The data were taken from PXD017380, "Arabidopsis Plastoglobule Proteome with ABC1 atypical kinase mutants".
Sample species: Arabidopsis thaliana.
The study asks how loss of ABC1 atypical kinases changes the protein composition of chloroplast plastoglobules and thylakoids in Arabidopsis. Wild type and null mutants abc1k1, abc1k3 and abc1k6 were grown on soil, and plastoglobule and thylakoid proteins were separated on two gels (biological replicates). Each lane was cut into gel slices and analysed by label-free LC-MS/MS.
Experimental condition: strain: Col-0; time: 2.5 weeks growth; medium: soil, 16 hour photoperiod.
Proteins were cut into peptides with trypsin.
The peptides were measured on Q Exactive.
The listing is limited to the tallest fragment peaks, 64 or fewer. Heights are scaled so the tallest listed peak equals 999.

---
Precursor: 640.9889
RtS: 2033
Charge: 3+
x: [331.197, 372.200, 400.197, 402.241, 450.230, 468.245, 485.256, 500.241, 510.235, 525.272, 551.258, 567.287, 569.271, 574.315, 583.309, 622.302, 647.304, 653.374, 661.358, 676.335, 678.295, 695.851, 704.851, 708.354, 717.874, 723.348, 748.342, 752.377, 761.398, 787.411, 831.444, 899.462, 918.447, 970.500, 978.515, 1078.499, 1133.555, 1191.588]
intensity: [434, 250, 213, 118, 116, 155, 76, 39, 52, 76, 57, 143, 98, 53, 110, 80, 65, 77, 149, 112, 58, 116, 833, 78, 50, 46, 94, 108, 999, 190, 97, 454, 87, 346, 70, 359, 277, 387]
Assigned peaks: 331.197 (y3), 402.241 (y4), 450.230 (y9^2), 567.287 (y11^2), 574.315 (y6), 622.302 (b12-NH3^2), 661.358 (y7), 676.335 (y13^2), 695.851 (y14-H2O^2), 704.851 (y14^2), 752.377 (y15-H2O^2), 761.398 (y15^2), 899.462 (y9), 970.500 (y10), 1133.555 (y11)
Peptide candidates:
* ADNVLGAFYAHTSTAAPSK: very strong
Mods: none | Molecular formula: C85H129N23O28 | Monoisotopic mass: 1919.9377 Da | Neutral mass: 1919.945 Da | Order taken from the database: A1-V4, A7-F8, H11-T12, T14-A15, P17-K19